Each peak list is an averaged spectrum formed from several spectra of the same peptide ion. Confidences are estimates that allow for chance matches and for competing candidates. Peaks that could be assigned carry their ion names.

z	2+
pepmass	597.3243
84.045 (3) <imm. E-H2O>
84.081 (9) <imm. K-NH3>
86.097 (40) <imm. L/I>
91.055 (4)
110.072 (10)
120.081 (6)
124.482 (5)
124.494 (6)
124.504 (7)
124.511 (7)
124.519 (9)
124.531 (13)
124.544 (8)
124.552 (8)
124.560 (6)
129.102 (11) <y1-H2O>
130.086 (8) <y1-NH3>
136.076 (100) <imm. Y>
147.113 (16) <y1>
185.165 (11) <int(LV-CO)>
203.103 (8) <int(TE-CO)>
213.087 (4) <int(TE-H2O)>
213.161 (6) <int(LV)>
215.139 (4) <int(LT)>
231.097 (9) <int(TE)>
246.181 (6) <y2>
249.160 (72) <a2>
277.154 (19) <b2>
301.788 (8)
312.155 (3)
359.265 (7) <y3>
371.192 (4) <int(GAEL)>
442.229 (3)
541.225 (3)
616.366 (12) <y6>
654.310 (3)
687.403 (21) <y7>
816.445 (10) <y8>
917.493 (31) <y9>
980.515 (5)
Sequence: YLTEAGAELVK
ID confidence: 99%
Backbone bonds with an ion: 7 of 10; Order not shown by the fragments: Y1-L2, G6-E8

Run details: Biological source: Escherichia coli. Precursor fragmentation: HCD.